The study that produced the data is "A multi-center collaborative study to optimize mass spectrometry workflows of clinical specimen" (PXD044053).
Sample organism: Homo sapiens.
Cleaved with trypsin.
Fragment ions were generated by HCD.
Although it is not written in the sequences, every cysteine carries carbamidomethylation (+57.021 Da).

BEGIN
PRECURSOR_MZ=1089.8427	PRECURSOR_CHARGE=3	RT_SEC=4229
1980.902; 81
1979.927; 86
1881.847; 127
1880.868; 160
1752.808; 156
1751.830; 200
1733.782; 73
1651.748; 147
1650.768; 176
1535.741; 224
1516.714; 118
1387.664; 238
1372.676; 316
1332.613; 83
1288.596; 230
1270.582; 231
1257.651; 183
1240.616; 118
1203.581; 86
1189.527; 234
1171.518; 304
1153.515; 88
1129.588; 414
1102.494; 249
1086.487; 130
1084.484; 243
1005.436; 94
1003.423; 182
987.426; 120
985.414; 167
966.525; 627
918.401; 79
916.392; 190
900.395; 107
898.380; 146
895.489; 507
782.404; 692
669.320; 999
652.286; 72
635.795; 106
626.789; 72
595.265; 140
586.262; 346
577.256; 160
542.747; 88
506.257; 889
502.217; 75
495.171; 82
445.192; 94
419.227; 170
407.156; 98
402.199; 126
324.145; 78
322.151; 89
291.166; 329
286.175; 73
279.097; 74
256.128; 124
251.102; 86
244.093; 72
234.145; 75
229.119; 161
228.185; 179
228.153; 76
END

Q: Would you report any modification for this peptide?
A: No.

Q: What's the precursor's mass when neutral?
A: A neutral mass of 3266.506 Da follows from (m/z − 1.00728) × 3.

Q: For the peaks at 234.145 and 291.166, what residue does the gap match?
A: Peak-to-peak difference 57.021; matches glycine (G), residue mass 57.021.

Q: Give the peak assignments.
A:
234.145 → y2+ +SK
291.166 → y3+ +G
419.227 → y4+ +Q
506.257 → y5+ +S
669.320 → y6+ +Y
782.404 → y7+ +L
895.489 → y8+ +L
966.525 → y9+ +A
1129.588 → y10+ +Y
1257.651 → y11+ +Q
1372.676 → y12+ +D
1535.741 → y13+ +Y
1650.768 → y14+ +D
1880.868 → y16+ +ET
1979.927 → y17+ +V
322.151 → b3+ +SPH
652.286 → b6+ +WGS
916.392 → b8+ +TY
1003.423 → b9+ +S
502.217 → b9++
1102.494 → b10+ +V
1189.527 → b11+ +S
595.265 → b11++
1288.596 → b12+ +V
1387.664 → b13+ +V
1516.714 → b14+ +E
402.199 → y4-NH3+
1240.616 → y11-NH3+
898.380 → b8-H2O+
985.414 → b9-H2O+
1084.484 → b10-H2O+
542.747 → b10-H2O++
1171.518 → b11-H2O+
586.262 → b11-H2O++
1270.582 → b12-H2O+
635.795 → b12-H2O++
229.119 → internal VE
244.093 → internal DQ
251.102 → internal YS
279.097 → internal DY
286.175 → internal VSV
324.145 → internal HW
407.156 → internal YDQ
445.192 → internal VETD
495.171 → internal TDYD

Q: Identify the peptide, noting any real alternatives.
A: SPHWGSTYSVSVVETDYDQYALLYSQGSK
Estimated confidence: 99%